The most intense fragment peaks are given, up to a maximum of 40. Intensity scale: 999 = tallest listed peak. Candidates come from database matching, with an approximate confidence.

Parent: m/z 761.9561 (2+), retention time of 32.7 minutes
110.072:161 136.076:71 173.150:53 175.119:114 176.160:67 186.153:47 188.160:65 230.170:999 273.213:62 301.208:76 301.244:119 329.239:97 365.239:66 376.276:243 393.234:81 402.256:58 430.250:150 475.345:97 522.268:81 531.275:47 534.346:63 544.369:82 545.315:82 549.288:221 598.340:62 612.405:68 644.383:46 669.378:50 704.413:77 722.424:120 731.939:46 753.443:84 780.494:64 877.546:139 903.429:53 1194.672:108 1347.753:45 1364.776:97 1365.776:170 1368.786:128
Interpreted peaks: [(230.170, "tag ion"), (301.244, "a1"), (175.119, "y1"), (1194.672, "y8"), (329.239, "b1"), (753.443, "precursor-NH3++"), (545.315, "b3"), (522.268, "y4"), (136.076, "imm. Y"), (644.383, "b4")]
Possible peptides: {"[TMT6plex]-VSEVK[TMT6plex]PSYR": "secure"}
Modified residues: a TMT 6/10/11-plex tag on the N-terminus and a TMT 6/10/11-plex tag on K5
Calculated mass: 1521.8921 Da
Cleavages seen: 5 of 8
Protein: Transcriptional regulator protein Pur-beta (Purb, O35295)
Protein positions: 259-267
Species: Mus musculus
Neutral mass: 1521.898 Da
Order not fixed by the main ion series: S2-E3, P6-Y8

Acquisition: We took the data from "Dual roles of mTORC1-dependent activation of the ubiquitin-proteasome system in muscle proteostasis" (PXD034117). The sample was sourced from Mus musculus. Experimental condition: material: skeletal muscle. Cleavage enzyme: trypsin. The instrument was Q Exactive HF.